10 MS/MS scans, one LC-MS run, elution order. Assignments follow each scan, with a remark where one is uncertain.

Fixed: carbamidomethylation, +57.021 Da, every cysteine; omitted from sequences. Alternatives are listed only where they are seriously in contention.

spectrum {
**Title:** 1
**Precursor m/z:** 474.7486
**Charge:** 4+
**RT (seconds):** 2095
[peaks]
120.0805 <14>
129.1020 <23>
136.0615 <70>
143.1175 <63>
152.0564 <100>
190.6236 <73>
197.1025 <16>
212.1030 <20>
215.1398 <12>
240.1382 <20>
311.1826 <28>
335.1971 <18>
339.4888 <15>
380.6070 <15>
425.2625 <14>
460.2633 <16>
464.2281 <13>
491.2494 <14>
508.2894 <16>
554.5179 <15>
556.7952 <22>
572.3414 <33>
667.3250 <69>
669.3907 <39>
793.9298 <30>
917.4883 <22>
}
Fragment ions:
669.3907: y6
572.3414: y5
311.1826: b3
129.1020: y1-H2O
240.1382: b5^2
335.1971: y6^2
508.2894: b10-H3PO4^2
197.1025: b2-NH3
Plausible peptides: {"GRPPAEKLS(+79.97)PNPPNLTK": "90%"}
PTMs: phosphorylation on S9 | Measured neutral mass: 1894.965 Da

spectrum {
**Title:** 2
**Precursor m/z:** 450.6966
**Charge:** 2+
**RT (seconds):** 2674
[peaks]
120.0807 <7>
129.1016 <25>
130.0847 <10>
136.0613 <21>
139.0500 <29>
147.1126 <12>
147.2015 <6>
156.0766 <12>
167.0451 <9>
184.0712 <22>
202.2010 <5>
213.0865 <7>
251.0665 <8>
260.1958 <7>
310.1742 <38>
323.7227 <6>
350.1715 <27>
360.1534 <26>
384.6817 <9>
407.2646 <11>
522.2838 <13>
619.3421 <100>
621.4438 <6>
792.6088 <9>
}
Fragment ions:
619.3421: y5
310.1742: y5^2
360.1534: int. PDF
129.1016: y1-H2O
184.0712: b2-H3PO4
522.2838: y4
147.1126: y1
407.2646: y3
130.0847: y1-NH3
120.0807: immonium F
213.0865: int. PD
260.1958: y2
Plausible peptides: {"S(+79.97)NPDFLK": "99%"}
PTMs: phosphorylation on S1 | Measured neutral mass: 899.379 Da

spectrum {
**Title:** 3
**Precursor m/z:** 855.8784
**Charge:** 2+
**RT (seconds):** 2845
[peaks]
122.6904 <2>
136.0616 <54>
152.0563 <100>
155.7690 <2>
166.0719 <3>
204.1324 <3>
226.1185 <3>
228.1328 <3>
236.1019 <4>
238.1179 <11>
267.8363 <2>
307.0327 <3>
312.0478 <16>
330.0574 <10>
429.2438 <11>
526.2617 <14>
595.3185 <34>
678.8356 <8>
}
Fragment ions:
595.3185: y6-H3PO4
429.2438: y4
204.1324: y2
226.1185: b3
Plausible peptides: {"GAPSS(+79.97)PATGVLPS(+79.97)PQGK": "65%", "GAPS(+79.97)SPATGVLPS(+79.97)PQGK": "20%", "GAPSSPAT(+79.97)GVLPS(+79.97)PQGK": "5%"}
Too few site-determining ions to place the modification firmly.
Measured neutral mass: 1709.742 Da

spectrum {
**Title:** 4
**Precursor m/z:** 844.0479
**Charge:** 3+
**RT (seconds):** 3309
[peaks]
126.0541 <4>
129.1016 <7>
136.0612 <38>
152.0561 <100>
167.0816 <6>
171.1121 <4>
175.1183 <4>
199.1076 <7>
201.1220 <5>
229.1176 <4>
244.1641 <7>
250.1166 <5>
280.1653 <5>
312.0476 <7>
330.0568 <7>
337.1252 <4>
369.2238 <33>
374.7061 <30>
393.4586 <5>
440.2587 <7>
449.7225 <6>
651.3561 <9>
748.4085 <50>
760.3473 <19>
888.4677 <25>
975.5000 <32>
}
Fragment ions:
748.4085: y7
369.2238: y3
975.5000: y10-H3PO4
374.7061: y7^2
888.4677: y9-H3PO4
760.3473: b7
651.3561: y6
199.1076: b2
440.2587: y4
201.1220: int. LS
175.1183: y1
171.1121: a2
Plausible peptides: {"TPPDTTFPEPTCLSAS(+79.97)PPNAPPR": "85%"}
PTMs: phosphorylation on S16 | Measured neutral mass: 2529.122 Da

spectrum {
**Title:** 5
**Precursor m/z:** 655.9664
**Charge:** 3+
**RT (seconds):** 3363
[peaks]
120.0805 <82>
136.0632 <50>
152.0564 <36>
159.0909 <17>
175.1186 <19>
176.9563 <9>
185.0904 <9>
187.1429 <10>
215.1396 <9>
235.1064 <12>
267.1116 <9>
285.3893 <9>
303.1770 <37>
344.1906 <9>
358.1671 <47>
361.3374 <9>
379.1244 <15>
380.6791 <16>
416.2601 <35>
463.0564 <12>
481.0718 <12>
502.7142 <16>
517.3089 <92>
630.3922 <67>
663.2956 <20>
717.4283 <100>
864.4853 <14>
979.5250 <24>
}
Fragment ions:
717.4283: y7
517.3089: y5
120.0805: immonium F
630.3922: y6
303.1770: y3
416.2601: y4
979.5250: y9
663.2956: b7-H3PO4
175.1186: y1
159.0909: immonium W
380.6791: b8-H3PO4^2
502.7142: b10-H3PO4^2
864.4853: y8
235.1064: int. FS
187.1429: int. LT-CO
215.1396: int. LT
Plausible peptides: {"WAAHGAS(+79.97)PEDFSLTLGAR": "99%"}
PTMs: phosphorylation on S7 | Measured neutral mass: 1964.877 Da

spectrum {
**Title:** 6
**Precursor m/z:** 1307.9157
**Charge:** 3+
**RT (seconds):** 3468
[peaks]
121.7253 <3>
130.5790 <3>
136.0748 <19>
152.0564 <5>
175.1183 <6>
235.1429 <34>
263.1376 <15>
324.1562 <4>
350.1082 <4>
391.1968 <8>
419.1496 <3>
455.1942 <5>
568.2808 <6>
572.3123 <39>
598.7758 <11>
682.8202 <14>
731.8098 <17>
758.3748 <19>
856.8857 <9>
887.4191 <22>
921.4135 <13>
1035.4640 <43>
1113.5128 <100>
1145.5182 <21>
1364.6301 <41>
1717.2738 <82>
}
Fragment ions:
1113.5128: y10
1717.2738: y31-H3PO4^2
1364.6301: y13-H3PO4
572.3123: y5
235.1429: a2
887.4191: y8
758.3748: y7
136.0748: immonium Y
731.8098: y13^2
263.1376: b2
682.8202: y13-H3PO4^2
598.7758: y11-H3PO4^2
391.1968: b3
568.2808: int. PPEMI
175.1183: y1
455.1942: int. PPEM
350.1082: int. PAT(+79.97)
324.1562: int. PPE
Plausible peptides: {"YVQPPEMIGPMRPEQFSDEVEPAT(+79.97)PEEGEPATQR": "90%"}
PTMs: phosphorylation on T24 | Measured neutral mass: 3920.725 Da

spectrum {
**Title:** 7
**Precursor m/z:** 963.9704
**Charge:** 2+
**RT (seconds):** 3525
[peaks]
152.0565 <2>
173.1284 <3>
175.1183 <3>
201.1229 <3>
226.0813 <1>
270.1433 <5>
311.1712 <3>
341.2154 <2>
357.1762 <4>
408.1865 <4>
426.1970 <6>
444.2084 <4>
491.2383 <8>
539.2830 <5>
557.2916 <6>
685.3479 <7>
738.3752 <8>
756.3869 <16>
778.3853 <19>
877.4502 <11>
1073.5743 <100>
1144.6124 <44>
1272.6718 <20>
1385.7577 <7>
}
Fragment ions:
1073.5743: y10
1144.6124: y11
1272.6718: y12
778.3853: y7
756.3869: b8-H3PO4
877.4502: y8
491.2383: y4
685.3479: b7-H3PO4
1385.7577: y13
557.2916: b6-H3PO4
270.1433: b3-H3PO4
444.2084: b5-H3PO4
357.1762: b4-H3PO4
173.1284: a2
201.1229: b2
175.1183: y1
Plausible peptides: {"SLS(+79.97)SSLQAPVVSTVGMQR": "65%", "SLSS(+79.97)SLQAPVVSTVGMQR": "20%", "SLSSS(+79.97)LQAPVVSTVGMQR": "10%"}
Too few site-determining ions to place the modification firmly.
Measured neutral mass: 1925.926 Da

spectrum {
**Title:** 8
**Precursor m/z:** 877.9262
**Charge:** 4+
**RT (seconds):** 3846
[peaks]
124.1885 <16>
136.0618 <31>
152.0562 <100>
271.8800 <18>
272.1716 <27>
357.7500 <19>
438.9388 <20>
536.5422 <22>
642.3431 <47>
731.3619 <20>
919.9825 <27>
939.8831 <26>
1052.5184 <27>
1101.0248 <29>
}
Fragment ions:
642.3431: y6
1101.0248: y21^2
1052.5184: y20^2
Plausible peptides: {"GAGPQLLEELDNAPGS(+79.97)DAAELELAPARTPPDSVK": "40%", "GAGPQLLEELDNAPGSDAAELELAPART(+79.97)PPDSVK": "15%"}
Too few site-determining ions to place the modification firmly.
Measured neutral mass: 3507.676 Da

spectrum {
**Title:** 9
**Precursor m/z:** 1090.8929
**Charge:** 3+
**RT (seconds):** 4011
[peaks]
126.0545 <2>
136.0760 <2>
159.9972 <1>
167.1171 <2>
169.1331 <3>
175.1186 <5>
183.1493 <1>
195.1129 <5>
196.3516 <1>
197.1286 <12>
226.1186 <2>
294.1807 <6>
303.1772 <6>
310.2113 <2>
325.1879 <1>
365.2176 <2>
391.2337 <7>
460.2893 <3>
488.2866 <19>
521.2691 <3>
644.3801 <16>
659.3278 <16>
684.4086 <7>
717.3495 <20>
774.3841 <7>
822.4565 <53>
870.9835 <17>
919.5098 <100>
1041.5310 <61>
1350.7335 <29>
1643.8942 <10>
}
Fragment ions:
919.5098: y18^2
1041.5310: y10
822.4565: y16^2
1350.7335: y13
717.3495: y6
488.2866: int. PPPPV
870.9835: y17^2
197.1286: int. VP
1643.8942: y16
391.2337: int. VPPP
294.1807: int. VPP
195.1129: int. PP
175.1186: y1
521.2691: y10^2
169.1331: int. VP-CO
226.1186: int. PGA
365.2176: int. PPAV
310.2113: int. PVL
167.1171: int. PP-CO
325.1879: int. PGAV
Plausible peptides: {"VSTETSSPLS(+79.97)PPAVPPPPVPVLPGAVPSQTER": "25%", "VSTETSS(+79.97)PLSPPAVPPPPVPVLPGAVPSQTER": "20%", "VS(+79.97)TETSSPLSPPAVPPPPVPVLPGAVPSQTER": "5%", "VSTETS(+79.97)SPLSPPAVPPPPVPVLPGAVPSQTER": "5%"}
Too few site-determining ions to place the modification firmly.
Measured neutral mass: 3269.657 Da

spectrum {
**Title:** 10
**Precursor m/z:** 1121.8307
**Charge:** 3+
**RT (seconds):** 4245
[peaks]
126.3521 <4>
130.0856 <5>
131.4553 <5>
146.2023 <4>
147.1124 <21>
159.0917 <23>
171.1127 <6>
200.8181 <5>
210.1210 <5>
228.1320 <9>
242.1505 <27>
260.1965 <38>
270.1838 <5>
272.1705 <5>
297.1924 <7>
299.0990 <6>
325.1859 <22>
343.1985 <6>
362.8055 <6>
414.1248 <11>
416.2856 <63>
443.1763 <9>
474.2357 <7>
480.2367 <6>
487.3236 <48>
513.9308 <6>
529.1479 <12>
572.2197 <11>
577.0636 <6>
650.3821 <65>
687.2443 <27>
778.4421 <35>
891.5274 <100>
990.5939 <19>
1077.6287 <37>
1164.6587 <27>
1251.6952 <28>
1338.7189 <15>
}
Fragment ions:
891.5274: y8
650.3821: y6
416.2856: y4
487.3236: y5
260.1965: y2
1077.6287: y10
778.4421: y7
1251.6952: y12
687.2443: int. PETDED
1164.6587: y11
242.1505: b3
159.0917: immonium W
325.1859: b4-H2O
147.1124: y1
990.5939: y9
1338.7189: y13
572.2197: int. PETDE
228.1320: int. AGV
443.1763: int. PETD
343.1985: b4
171.1127: b2
130.0856: y1-NH3
Plausible peptides: {"LGATPETDEDLAWDS(+79.97)DNDSSSSVLQYAGVLK": "40%", "LGATPET(+79.97)DEDLAWDSDNDSSSSVLQYAGVLK": "35%", "LGAT(+79.97)PETDEDLAWDSDNDSSSSVLQYAGVLK": "25%"}
Too few site-determining ions to place the modification firmly.
Measured neutral mass: 3362.470 Da

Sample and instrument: This one is from Homo sapiens. Recorded for this sample: material: cancer cell line. Protease used: trypsin. The mass spectrometer was Q Exactive Plus.